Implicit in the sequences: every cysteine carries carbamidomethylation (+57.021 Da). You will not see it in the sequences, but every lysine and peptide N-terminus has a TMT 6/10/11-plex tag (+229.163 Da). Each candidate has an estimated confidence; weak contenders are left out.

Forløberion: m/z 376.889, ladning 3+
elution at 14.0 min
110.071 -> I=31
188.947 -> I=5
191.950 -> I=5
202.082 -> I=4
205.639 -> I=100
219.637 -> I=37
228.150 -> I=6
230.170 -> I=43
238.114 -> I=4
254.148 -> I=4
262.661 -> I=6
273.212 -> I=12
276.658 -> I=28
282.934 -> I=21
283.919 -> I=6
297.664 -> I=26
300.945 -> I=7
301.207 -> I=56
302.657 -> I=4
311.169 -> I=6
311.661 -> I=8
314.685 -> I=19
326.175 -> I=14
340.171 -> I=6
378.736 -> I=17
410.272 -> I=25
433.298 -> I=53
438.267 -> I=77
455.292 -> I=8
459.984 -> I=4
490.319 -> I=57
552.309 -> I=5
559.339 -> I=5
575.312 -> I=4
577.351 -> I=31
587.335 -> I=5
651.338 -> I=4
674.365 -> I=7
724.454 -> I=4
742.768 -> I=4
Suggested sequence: AHNSGGK, probability 95%
Formula: C42[13C]8H83N13[15N]2O14
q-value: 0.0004
Organism: Felis catus
Precursor neutral mass: 1127.645 Da
Peaks accounted for: b2 = 438.267, y3 = 490.319, b1 = 301.207, y2 = 433.298, intact tag = 230.170, b2²⁺ = 219.637, y4 = 577.351, imm(H) = 110.071, b3²⁺ = 276.658, a2 = 410.272, a1 = 273.212, b4-NH3²⁺ = 311.661, y5-NH3 = 674.365, b4-H2O²⁺ = 311.169, b5-NH3²⁺ = 340.171, b3 = 552.309, y4-H2O = 559.339, internal NS = 202.082

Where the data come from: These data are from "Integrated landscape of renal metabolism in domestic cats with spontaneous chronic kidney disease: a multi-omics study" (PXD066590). Sampled organism(s): Felis catus. Recorded for this sample: material: kidney medulla. Proteolysis was carried out with trypsin. Spectra from Orbitrap Fusion Lumos.